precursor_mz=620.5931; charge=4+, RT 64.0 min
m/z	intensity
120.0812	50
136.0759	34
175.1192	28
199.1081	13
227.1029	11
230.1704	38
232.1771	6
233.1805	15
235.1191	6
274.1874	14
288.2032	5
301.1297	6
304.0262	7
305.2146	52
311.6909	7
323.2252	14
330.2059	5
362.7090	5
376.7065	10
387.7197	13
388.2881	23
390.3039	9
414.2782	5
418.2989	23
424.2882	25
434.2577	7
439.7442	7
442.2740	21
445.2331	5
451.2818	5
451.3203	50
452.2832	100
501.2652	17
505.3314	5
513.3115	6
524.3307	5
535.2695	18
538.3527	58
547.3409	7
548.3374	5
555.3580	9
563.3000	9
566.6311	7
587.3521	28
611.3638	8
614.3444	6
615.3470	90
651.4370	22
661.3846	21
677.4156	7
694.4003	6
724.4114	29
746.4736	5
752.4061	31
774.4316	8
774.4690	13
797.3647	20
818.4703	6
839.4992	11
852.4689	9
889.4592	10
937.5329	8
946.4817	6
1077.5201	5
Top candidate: [+304.2071]-FYHPDK[+304.2071]EDGMLSK[+304.2071]
Confidence: toss-up, 45%
Runners-up: [+304.2071]-FYHPEK[+304.2071]DDGMLSK[+304.2071] (toss-up, 45%)
Annotated peaks for the leading candidate: 452.2832 (b1), 615.3470 (b2), 538.3527 (y2), 305.2146 (cleaved tag), 451.3203 (y1), 120.0812 (Imm-F), 136.0759 (Imm-Y), 752.4061 (b3), 724.4114 (a3), 587.3521 (a2), 424.2882 (a1), 651.4370 (y3), 839.4992 (y5), 889.4592 (int(PDK[+304.2071]ED)), 376.7065 (b3^2), 774.4316 (int(PDK[+304.2071]E)), 566.6311 (b9^3), 301.1297 (int(YH)), 946.4817 (b5-18), 235.1191 (int(HP)), 548.3374 (int(DK[+304.2071]))

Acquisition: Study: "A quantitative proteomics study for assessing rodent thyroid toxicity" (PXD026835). The sample originates from Rattus norvegicus. Experimental condition: strain: Wistar (RjHan:WI), male; material: liver; fraction: 1. The digest was prepared with trypsin. Spectra were acquired by HCD fragmentation; the instrument was Q Exactive HF.